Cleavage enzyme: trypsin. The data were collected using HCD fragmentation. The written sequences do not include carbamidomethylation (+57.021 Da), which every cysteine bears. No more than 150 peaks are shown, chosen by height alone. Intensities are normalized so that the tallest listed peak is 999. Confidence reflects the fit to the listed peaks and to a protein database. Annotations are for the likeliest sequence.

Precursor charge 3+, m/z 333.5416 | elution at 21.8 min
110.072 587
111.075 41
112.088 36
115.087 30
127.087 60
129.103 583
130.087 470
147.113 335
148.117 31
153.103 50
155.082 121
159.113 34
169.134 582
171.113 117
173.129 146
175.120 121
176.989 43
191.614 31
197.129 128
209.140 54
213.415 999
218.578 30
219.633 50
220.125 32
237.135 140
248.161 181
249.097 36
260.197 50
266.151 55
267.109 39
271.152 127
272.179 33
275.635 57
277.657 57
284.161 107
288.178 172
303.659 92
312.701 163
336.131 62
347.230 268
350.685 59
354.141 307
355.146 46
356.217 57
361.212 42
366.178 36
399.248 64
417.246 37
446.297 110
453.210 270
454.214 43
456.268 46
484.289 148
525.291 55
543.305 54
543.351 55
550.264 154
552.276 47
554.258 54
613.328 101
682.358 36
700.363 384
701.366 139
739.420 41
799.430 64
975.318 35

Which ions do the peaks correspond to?
mz,ion
129.103,y1-H2O
130.087,y1-NH3
147.113,y1
347.230,y3
271.152,b2
446.297,y4
284.161,int PVS
399.248,b3
266.151,int PVS-H2O
543.351,y5
260.197,y2
219.633,b4-H2O++
456.268,b4
361.212,b7-H2O++
739.420,b7
112.088,imm R-NH3
272.179,y5++
220.125,b4-NH3++
191.614,b3-NH3++
148.117,y1 isotope

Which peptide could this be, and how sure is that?
#1 RNKGPVSIK | 99%

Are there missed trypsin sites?
2 left uncut: after R1 and K3.

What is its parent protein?
Splicing factor 3A subunit 1 (SF3A1, Q15459, Homo sapiens), residues 700 to 708.